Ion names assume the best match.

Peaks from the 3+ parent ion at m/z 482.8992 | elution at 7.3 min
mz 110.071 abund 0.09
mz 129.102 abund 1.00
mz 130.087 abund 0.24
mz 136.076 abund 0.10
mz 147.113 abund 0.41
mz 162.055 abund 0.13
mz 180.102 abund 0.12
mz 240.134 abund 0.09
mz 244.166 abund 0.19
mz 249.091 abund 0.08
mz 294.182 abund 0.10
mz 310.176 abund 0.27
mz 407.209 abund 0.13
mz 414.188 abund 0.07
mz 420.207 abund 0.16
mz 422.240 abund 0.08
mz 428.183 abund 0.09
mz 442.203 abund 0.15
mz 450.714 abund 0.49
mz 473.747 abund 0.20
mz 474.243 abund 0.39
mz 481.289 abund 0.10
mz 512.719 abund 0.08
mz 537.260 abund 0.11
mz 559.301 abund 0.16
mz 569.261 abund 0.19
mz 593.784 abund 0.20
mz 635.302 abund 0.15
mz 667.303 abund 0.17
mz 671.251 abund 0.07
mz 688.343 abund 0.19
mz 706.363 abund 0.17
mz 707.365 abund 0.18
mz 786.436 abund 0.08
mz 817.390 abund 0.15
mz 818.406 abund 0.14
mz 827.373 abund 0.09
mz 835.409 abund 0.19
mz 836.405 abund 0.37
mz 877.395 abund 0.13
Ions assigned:
- 129.102: y1-18
- 147.113: y1
- 310.176: y2
- 130.087: y1-17
- 593.784: y10(2+)
- 569.261: b10(2+)
- 667.303: y11(2+)
- 635.302: y11-64(2+)
- 818.406: b7-18
- 136.076: imm(Y)
- 110.071: imm(H)
ID: IM(ox)GHRQPGEDYK
Estimated probability: 90%
Lower-ranked matches: none
Error: +2.5 ppm
Share of listed intensity explained: 39%
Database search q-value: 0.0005
Protein: Methyl-coenzyme M reductase subunit gamma (mcrG, Q6LWZ6)
Protein positions: 42-53
Organism: Methanococcus maripaludis
Precursor neutral mass: 1445.676 Da

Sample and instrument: Species listed for the study: Nitratidesulfovibrio vulgaris str. Hildenborough and Methanococcus maripaludis S2. Recorded for this sample: treatment: monoculture; material: whole cells; medium: CCMA medium, anaerobic, 37 °C; time: stationary phase. Digestion was done with trypsin. How were the spectra acquired? On Orbitrap Exploris 480, using HCD.